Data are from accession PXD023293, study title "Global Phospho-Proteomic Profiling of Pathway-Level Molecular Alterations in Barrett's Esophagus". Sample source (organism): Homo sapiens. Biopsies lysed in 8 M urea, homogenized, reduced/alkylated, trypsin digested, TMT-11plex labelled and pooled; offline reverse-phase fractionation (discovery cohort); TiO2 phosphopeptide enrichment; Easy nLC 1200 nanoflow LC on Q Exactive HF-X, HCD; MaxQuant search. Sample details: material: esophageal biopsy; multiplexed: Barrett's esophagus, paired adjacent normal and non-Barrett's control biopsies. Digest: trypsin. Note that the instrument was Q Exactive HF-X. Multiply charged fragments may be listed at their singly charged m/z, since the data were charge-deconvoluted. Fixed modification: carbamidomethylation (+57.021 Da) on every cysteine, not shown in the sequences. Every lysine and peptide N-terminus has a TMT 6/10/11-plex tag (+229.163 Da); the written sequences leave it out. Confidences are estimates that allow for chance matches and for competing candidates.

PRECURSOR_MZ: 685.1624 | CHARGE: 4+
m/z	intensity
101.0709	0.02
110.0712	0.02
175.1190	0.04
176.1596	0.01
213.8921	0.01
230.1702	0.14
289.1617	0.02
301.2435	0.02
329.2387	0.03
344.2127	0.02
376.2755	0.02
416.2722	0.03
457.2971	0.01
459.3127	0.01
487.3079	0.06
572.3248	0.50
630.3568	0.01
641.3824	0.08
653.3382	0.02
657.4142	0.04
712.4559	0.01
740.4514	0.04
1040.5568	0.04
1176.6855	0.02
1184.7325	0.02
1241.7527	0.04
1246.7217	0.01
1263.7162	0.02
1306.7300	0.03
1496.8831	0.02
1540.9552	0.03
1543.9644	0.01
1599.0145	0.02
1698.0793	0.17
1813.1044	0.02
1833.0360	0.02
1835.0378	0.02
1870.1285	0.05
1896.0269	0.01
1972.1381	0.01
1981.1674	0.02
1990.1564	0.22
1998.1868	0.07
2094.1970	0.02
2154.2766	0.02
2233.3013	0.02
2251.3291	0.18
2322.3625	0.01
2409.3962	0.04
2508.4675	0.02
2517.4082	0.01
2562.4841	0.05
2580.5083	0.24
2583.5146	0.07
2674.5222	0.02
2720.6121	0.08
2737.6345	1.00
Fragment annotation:
101.0709	imm. Q
175.1190	y1+
230.1702	whole tag
301.2435	a1+
329.2387	b1+
416.2722	b2+
459.3127	a3+
487.3079	b3+
641.3824	b5+
712.4559	a6+
740.4514	b6+
1040.5568	b9+
1184.7325	y9+
1241.7527	y10+
1496.8831	b11+
1599.0145	y11+
1698.0793	y12+
1813.1044	y13+
1870.1285	y14+
1981.1674	y15-NH3+
1998.1868	y15+
2154.2766	y17+
2233.3013	y18-H2O+
2251.3291	y18+
2322.3625	y19+
2409.3962	y20+
2737.6345	p+
What it could be:
- VSAPGVQGDVKGPQVALKGSR (confident)
Mods: only the fixed ones | Formula: C112[13C]12H212N31[15N]3O34 | Precursor error: -0.5 ppm | Intensity explained: 58% | Cleavages seen: 13 of 20 | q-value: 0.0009